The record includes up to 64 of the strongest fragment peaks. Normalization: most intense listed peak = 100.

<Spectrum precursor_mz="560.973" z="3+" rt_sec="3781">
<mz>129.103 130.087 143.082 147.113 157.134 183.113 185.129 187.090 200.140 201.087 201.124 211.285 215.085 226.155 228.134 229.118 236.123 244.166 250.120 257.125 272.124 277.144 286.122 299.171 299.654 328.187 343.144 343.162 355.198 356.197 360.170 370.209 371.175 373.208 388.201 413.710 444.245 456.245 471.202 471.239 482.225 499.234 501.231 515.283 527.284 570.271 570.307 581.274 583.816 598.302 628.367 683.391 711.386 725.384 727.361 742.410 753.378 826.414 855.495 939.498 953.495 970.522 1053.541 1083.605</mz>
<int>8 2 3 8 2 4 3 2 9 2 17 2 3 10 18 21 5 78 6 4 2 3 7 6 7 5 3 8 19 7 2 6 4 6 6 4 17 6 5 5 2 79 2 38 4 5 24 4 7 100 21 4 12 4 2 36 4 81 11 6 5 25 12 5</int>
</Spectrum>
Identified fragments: none made
Sequence: not identified

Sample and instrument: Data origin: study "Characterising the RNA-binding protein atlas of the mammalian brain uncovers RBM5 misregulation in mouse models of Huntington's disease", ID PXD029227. This one is from Mus musculus. Experimental condition: material: brain hemisphere dissociated cells; genotype: wild type (R6/2 littermate); treatment: UV cross-linked (254 nm); extract: oligo(dT) pull-down of RNA-bound peptides; method: Q Exactive HF, C18 nanoLC, DDA. Digested with trypsin. The peptide ions were fragmented by HCD.